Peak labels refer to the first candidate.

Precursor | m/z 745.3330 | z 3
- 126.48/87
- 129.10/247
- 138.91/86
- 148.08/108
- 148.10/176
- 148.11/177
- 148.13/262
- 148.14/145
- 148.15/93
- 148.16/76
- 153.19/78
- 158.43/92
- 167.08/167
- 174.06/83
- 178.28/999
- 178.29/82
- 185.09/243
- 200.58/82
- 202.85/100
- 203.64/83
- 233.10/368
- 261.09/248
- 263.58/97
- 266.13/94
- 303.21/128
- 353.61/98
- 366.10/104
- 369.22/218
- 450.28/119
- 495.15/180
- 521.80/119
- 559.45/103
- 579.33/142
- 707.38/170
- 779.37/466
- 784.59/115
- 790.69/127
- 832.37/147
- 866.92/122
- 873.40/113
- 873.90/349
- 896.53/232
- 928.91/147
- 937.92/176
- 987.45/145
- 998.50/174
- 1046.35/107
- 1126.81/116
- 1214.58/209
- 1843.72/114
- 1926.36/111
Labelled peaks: 303.21 [y2] | 450.28 [y3] | 579.33 [y4] | 707.38 [y5] | 998.50 [y7] | 1214.58 [y9] | 779.37 [y13++] | 873.40 [y15++] | 937.92 [y16++] | 987.45 [y17++] | 261.09 [b2] | 129.10 [y1-H2O] | 928.91 [y16-H2O++] | 233.10 [a2]
Leading candidate: EMVEGMGGTQSEQYQEFRK
Posterior probability: 99%
Modifications: none | Elemental formula: C93H144N26O34S2 | Mass error: -0.4 ppm | Intensity explained: 33% | Bonds covered: 10 of 18 | Source protein: Phosphatidylinositol 3-kinase catalytic subunit type 3 (PIK3C3, Q8NEB9) | Organism: Homo sapiens | Observed mass: 2232.977 Da | Order taken from the database: E1-M2, G5-M6, G7-Q10, S11-E12, Q13-Y14, R18-K19

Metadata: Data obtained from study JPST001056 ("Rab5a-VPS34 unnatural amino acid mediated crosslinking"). The sample was taken from Homo sapiens. Conditions of this sample: material: SDS-PAGE gel band of crosslinked product (~126 kDa); treatment: crosslinking with Rab5a(Q79L)-GTP carrying BrCO6K at position 84; crosslinking partner: VPS34 complex II. The sample was digested using trypsin. Analysis was carried out on Orbitrap Fusion Lumos.